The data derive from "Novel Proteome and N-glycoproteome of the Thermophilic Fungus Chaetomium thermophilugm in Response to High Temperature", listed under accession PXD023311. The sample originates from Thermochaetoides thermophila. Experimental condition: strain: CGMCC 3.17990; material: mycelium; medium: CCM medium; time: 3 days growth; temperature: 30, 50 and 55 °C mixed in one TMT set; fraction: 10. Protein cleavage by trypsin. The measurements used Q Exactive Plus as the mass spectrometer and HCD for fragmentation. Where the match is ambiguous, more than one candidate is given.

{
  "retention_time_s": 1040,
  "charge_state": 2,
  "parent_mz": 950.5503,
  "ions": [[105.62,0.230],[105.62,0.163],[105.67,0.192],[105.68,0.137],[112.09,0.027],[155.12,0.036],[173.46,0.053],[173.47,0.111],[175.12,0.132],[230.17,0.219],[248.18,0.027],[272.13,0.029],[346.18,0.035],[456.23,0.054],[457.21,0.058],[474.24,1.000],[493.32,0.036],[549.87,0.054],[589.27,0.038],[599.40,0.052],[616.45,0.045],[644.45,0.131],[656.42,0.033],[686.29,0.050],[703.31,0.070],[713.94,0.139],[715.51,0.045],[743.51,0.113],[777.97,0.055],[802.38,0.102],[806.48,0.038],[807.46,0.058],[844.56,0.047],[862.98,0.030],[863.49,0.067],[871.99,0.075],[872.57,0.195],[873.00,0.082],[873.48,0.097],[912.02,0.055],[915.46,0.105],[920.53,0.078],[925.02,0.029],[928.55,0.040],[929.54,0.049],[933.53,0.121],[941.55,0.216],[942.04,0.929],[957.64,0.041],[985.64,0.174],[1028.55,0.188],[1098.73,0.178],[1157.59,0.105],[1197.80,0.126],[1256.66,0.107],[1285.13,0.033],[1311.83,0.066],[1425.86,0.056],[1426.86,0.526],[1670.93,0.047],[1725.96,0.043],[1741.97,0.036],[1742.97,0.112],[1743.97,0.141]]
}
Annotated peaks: 112.09 (R-NH3 immonium) | 175.12 (y1) | 230.17 (cleaved tag) | 272.13 (y2-NH3) | 346.18 (y3) | 456.23 (y4-H2O) | 457.21 (y4-NH3) | 474.24 (y4) | 549.87 (b6^2+) | 589.27 (y5) | 599.40 (b7^2+) | 616.45 (a2) | 644.45 (b2) | 656.42 (b8^2+) | 686.29 (y6-NH3) | 703.31 (y6) | 713.94 (b9^2+) | 715.51 (a3) | 743.51 (b3) | 777.97 (b10^2+) | 802.38 (y7) | 806.48 (b11^2+) | 807.46 (y12^2+) | 844.56 (a4) | 863.49 (b12^2+) | 872.57 (b4) | 915.46 (y8) | 941.55 (precursor-H2O^2+) | 942.04 (precursor-NH3^2+) | 957.64 (a5) | 985.64 (b5) | 1028.55 (y9) | 1098.73 (b6) | 1157.59 (y10) | 1197.80 (b7) | 1256.66 (y11) | 1311.83 (b8) | 1426.86 (b9)
Top hit: [+229.1629]-GK[+229.1629]VEILVNDQGNR (prob. 0.99)
Modified residues: a TMT 6/10/11-plex tag on the N-terminus and a TMT 6/10/11-plex tag on K2
Formula: C76[13C]8H144N22[15N]2O25
Calculated mass: 1899.0944 Da
Precursor error: -4.4 ppm
Share of listed intensity explained: 73%
Bond coverage: 12 of 12
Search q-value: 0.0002
Source protein: Endoplasmic reticulum chaperone BiP (CTHT_0044200, G0S916)
Observed mass: 1899.086 Da
Stretches of unproven order: none